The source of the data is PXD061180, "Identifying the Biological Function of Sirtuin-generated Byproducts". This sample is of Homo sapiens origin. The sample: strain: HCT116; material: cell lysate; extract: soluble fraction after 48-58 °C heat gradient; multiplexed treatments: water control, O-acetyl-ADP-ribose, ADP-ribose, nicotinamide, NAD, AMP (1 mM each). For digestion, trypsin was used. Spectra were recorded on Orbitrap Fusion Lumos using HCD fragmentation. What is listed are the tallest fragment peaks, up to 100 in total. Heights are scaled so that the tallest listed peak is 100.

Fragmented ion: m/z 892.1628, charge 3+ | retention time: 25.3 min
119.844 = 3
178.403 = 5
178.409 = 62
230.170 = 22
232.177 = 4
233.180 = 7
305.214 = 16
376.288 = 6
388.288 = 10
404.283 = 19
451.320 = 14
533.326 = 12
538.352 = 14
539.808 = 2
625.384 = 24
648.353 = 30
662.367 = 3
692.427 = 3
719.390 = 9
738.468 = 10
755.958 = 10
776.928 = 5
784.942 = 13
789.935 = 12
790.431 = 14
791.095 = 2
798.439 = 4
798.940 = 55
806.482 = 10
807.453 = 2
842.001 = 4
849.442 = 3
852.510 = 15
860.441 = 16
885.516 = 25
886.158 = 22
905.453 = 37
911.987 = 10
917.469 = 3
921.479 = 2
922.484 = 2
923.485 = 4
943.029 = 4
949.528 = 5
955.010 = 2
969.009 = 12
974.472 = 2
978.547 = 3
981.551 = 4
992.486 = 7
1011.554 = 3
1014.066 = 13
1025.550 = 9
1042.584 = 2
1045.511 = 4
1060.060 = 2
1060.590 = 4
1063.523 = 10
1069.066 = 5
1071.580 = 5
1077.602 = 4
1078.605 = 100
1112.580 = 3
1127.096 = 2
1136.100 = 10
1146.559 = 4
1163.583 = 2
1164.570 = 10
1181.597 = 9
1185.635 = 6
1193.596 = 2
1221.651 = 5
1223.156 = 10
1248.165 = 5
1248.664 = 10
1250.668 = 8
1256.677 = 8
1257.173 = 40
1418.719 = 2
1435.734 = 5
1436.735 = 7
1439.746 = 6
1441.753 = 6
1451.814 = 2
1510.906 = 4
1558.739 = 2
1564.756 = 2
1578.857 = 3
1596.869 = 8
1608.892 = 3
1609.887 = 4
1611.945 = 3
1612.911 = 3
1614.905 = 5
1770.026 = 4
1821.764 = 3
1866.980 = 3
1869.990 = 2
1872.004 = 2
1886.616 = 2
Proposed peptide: (+304.21)-VEDAADSATK(+304.21)PENLSSK(+304.21)
P(correct): 0.99
Modified residues: a TMTpro tag on the N-terminus, a TMTpro tag on K10 and a TMTpro tag on K17
Intensity explained: 63%
Bond coverage: 16 of 16
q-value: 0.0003
From protein: Proliferation marker protein Ki-67 (MKI67, P46013)
Protein positions: 405-421
Taxon: Homo sapiens
Observed mass: 2673.467 Da
Order not shown by the fragments: none
Peak labels:
* 305.214 = cleaved tag
* 376.288 = a1
* 404.283 = b1
* 451.320 = y1
* 533.326 = b2
* 538.352 = y2
* 539.808 = y7++
* 625.384 = y3
* 648.353 = b3
* 692.427 = int SATK(+304.21)
* 719.390 = b4
* 738.468 = y4
* 755.958 = y8++
* 789.935 = b10-H2O++
* 790.431 = b5
* 798.940 = b10++
* 806.482 = y9++
* 842.001 = y10++
* 852.510 = y5
* 885.516 = y11++
* 886.158 = precursor-H2O+++
* 905.453 = b6
* 911.987 = b12++
* 943.029 = y12++
* 969.009 = b13++
* 974.472 = b7-H2O
* 978.547 = y13++
* 981.551 = y6
* 992.486 = b7
* 1014.066 = y14++
* 1025.550 = b14++
* 1045.511 = b8-H2O
* 1060.060 = b15-H2O++
* 1060.590 = y7-H2O
* 1063.523 = b8
* 1069.066 = b15++
* 1071.580 = y15++
* 1078.605 = y7
* 1112.580 = b16++
* 1127.096 = y16-H2O++
* 1136.100 = y16++
* 1146.559 = b9-H2O
* 1164.570 = b9
* 1510.906 = y8
* 1578.857 = b10-H2O
* 1596.869 = b10
* 1611.945 = y9
* 1770.026 = y11